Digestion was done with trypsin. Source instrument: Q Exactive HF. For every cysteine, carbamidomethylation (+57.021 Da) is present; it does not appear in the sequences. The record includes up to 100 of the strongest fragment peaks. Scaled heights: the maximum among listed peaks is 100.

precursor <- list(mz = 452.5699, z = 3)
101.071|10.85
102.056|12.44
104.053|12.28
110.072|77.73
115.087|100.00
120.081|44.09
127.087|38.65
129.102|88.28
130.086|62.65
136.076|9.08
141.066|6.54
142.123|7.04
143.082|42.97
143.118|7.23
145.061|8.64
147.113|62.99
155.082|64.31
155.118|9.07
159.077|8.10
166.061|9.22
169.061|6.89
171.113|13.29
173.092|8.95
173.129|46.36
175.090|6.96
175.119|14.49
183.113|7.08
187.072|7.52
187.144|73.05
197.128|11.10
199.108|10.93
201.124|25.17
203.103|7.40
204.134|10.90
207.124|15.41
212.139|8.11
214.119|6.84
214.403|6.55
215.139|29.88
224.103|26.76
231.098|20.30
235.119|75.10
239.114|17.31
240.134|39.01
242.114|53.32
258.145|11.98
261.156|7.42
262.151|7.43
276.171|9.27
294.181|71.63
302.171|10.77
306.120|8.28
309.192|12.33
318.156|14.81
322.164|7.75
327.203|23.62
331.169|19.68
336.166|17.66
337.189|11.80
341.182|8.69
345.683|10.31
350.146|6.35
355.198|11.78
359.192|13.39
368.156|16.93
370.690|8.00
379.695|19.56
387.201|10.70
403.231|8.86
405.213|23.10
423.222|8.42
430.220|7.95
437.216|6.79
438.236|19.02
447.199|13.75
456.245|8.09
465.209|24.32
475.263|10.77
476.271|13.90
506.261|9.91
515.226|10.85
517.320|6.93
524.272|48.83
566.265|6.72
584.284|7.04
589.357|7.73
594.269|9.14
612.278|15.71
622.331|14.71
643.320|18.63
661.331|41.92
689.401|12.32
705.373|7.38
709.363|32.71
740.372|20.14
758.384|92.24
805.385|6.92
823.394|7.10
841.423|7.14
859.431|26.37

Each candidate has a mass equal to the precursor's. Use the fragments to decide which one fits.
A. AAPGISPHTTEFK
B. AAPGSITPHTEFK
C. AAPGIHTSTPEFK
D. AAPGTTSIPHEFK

(B)
Looking at matched b and y ions, we get 8 for A, 12 for B, 6 for C and 5 for D.

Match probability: 99%
Interpreted peaks: a2 115.087 | y6 758.384 | y1-H2O 129.102 | immonium H 110.072 | int(PH) 235.119 | int(IT-CO) 187.144 | y2 294.181 | int(PG) 155.082 | y1 147.113 | y1-NH3 130.086 | int(PGS) 242.114 | y4 524.272 | int(SI-CO) 173.129 | immonium F 120.081 | b2 143.082 | y5 661.331 | b3 240.134 | int(PG-CO) 127.087 | int(IT) 215.139 | int(PGS-H2O) 224.103 | y7 859.431 | int(SI) 201.124 | int(PHTE) 465.209 | y3-H2O 405.213 | int(TE) 231.098 | y6-H2O 740.372 | y5++ 331.169 | y6++ 379.695 | y5-H2O 643.320 | int(TPH) 336.166 | int(HT) 239.114 | int(HTE) 368.156 | int(PHTEF) 612.278 | int(PH-CO) 207.124 | int(TPH-H2O) 318.156 | int(GSIT) 359.192 | int(TP-CO) 171.113 | immonium E 102.056 | int(GSI) 258.145 | int(PGSI) 355.198 | int(IT-H2O) 197.128 | int(TP) 199.108 | int(HTEF) 515.226 | int(SIT) 302.171 | y4-H2O 506.261 | y2-H2O 276.171 | int(GS) 145.061 | y3 423.222 | a3 212.139 | int(PGSIT) 456.245 | y6-H2O++ 370.690 | y7++ 430.220 | y5-H2O++ 322.164 | int(TE-CO) 203.103 | y7-H2O 841.423 | int(SI-H2O) 183.113 | int(TPHT) 437.216 | int(HTE-H2O) 350.146